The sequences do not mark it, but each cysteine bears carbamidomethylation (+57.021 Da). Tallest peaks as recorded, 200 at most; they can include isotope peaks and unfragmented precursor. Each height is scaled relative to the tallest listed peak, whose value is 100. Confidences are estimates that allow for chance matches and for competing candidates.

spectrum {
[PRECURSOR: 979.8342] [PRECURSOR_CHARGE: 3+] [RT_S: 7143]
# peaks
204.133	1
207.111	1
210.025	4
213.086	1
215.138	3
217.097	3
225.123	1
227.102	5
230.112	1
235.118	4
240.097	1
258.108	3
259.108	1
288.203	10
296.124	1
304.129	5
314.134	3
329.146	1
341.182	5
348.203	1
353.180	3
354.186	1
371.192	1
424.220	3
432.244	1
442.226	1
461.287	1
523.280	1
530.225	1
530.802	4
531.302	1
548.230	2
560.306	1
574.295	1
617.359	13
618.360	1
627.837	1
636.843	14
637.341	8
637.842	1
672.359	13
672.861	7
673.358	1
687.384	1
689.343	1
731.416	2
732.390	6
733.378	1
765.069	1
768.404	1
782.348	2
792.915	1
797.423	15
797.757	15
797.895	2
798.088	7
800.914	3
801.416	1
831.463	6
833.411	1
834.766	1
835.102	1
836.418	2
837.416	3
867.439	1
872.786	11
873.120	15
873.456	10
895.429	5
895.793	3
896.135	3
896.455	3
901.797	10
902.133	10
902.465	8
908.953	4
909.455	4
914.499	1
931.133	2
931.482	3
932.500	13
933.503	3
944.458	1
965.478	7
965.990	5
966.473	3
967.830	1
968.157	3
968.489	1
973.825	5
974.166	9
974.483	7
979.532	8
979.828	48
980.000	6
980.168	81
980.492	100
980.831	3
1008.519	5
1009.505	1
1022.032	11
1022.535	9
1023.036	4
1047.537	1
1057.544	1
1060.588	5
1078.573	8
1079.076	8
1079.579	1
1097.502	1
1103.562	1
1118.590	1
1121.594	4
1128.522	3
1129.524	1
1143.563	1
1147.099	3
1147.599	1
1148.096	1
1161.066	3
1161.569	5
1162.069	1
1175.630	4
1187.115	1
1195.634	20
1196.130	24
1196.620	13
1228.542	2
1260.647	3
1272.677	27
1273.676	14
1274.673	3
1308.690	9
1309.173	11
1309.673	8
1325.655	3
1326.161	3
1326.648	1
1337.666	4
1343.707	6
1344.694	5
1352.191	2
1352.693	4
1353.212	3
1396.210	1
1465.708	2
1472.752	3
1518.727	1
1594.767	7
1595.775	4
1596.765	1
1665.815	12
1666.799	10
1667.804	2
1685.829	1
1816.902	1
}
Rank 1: FSSPEPHLLLSEQEAPDKTVDSLELR
Est. probability: 0.99
PTMs: none; Explained intensity: 68%; Bonds covered: 19 of 25; Taxon: Pseudomonas aeruginosa; Observed mass: 2936.481 Da
Fragment ions:
ion	m/z
prec+++ isotope	980.168
prec+++	979.828
y11	1272.677
y21++ isotope	1196.130
y21++	1195.634
y23+++ isotope	873.120
y11 isotope	1273.676
y11++	636.843
y5	617.359
y12++	672.359
y8	932.500
b15	1665.815
y23+++	872.786
y18++	1022.032
y23+++ 2nd isotope	873.456
y24+++ isotope	902.133
y24+++	901.797
y2	288.203
prec-NH3+++	974.166
y18++ isotope	1022.535
y23++	1308.690
y11++ isotope	637.341
y24+++ 2nd isotope	902.465
a12	1309.673
y19++ isotope	1079.076
y19++	1078.573
y12++ isotope	672.861
y17++	965.478
b14	1594.767
y6	732.390
y12	1343.707
y7	831.463
b21++ isotope	1161.569
b3-H2O	304.129
int(PDK)	341.182
b9	1008.519
b8	895.429
y9	1060.588
prec-H2O+++	973.825
int(PE)	227.102
y18++ 2nd isotope	1023.036
y9++	530.802
y16++	908.953
b14 isotope	1595.775
b10	1121.594
b12	1337.666
int(PH)	235.118
y24++ isotope	1352.693
y16++ isotope	909.455
y10	1175.630
y8 isotope	933.503
b24++	1325.655
b21++	1161.066
y14++	800.914
b2-H2O	217.097
y11 2nd isotope	1274.673
y13	1472.752
y20++	1147.099
b24++ isotope	1326.161
int(EQ)	258.108
int(SPE)	314.134
b5	548.230
b14++	797.895
b13	1465.708
y24++	1352.191
b7	782.348
y20++ isotope	1147.599
a8	867.439
b20++	1103.562
y14++ isotope	801.416
y19++ 2nd isotope	1079.579
y21-NH3++	1187.115
b13++	733.378
y11++ 2nd isotope	637.842
y16	1816.902
b21++ 2nd isotope	1162.069
y5 isotope	618.360
y12++ 2nd isotope	673.358
y20++ 2nd isotope	1148.096
y11-H2O++	627.837
int(PDKT)	442.226
y8-H2O	914.499
int(QEA)	329.146
b5-H2O	530.225
b15++	833.411
int(PD)	213.086
int(PEPHLL)	687.384
y9++ isotope	531.302
int(SPE-H2O)	296.124
int(PHL)	348.203
int(PHLL)	461.287
int(PEPHL)	574.295
a2	207.111
int(EQ-H2O)	240.097
int(EQ-CO)	230.112

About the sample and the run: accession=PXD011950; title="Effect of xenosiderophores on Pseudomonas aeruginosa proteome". Sample origin: Pseudomonas aeruginosa PAO1. Sample conditions: strain: PAO1; material: cell lysate; medium: iron-starvation medium. The protease here was trypsin. Data were collected on Q Exactive.